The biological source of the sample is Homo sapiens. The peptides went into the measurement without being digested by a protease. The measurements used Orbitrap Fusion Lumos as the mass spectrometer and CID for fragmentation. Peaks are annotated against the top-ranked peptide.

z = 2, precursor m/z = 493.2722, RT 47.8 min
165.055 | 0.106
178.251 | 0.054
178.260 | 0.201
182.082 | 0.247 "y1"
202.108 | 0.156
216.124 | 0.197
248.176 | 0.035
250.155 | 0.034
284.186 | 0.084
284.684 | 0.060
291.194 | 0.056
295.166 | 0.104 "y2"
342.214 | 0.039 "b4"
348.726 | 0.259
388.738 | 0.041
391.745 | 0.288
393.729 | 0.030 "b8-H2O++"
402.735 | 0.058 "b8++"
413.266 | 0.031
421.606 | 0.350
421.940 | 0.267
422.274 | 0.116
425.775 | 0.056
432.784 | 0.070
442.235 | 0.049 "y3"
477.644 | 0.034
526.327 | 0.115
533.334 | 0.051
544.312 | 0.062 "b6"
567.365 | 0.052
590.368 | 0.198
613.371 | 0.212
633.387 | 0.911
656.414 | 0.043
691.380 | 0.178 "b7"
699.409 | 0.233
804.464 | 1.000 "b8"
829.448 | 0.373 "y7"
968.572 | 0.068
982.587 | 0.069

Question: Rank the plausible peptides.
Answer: GVGKTTFLY
Est. probability: 99%

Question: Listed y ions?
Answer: y1, y2, y3 and y7.

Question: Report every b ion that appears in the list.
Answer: b4, b6, b7 and b8.